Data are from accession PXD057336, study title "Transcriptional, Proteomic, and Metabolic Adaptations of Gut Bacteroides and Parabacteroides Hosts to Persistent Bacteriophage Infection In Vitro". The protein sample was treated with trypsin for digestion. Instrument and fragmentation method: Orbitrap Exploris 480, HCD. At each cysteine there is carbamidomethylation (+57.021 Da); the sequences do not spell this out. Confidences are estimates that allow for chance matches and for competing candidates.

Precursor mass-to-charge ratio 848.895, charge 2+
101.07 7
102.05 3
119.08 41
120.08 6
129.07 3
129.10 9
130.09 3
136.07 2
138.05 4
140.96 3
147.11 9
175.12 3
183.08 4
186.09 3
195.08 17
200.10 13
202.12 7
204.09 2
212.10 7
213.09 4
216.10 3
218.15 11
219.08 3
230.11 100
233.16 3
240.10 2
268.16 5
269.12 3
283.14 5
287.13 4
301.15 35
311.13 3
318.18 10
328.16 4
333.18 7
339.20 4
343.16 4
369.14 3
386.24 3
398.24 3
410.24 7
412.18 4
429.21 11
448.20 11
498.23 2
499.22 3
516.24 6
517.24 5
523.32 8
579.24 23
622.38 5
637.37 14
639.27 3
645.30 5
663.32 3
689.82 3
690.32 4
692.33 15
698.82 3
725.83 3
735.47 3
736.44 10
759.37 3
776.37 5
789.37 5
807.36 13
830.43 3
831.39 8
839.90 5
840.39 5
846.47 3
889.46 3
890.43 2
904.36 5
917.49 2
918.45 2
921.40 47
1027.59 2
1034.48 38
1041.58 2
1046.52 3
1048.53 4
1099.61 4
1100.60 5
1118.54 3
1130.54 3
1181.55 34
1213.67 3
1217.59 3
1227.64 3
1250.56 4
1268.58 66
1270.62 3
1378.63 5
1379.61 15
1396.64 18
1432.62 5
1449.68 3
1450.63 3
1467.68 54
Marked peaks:
- 101.07: immonium Q
- 120.08: immonium F
- 129.10: y1-H2O+
- 130.09: y1-NH3+
- 147.11: y1+
- 200.10: internal QA
- 202.12: a2+
- 212.10: b2-H2O+
- 213.09: b2-NH3+
- 216.10: internal QS
- 218.15: y2+
- 230.11: b2+
- 269.12: internal AQS-H2O
- 283.14: b3-H2O+
- 287.13: internal AQS
- 301.15: b3+
- 328.16: internal QAQ
- 333.18: y3+
- 343.16: internal IND
- 412.18: b4-NH3+
- 429.21: b4+
- 448.20: y4+
- 498.23: b5-H2O+
- 516.24: b5+
- 579.24: y5+
- 645.30: b6-H2O+
- 689.82: y12-H2O++
- 690.32: y12-H2O++ isotope
- 692.33: y6+
- 698.82: y12++
- 725.83: y13-NH3++
- 759.37: b7-NH3+
- 789.37: y14-H2O++
- 807.36: y7+
- 840.39: precursor-NH3++
- 890.43: b8+
- 904.36: y8-NH3+
- 921.40: y8+
- 1034.48: y9+
- 1118.54: b10+
- 1181.55: y10+
- 1268.58: y11+
- 1378.63: y12-H2O+
- 1379.61: y12-NH3+
- 1396.64: y12+
- 1449.68: y13-H2O+
- 1467.68: y13+
Rank 1: TQAQSFINDIMDDAK (prob. 0.99)
Modifications: none; Chemical formula: C71H113N19O27S; Cleavages seen: 13 of 14; Measured neutral mass: 1695.775 Da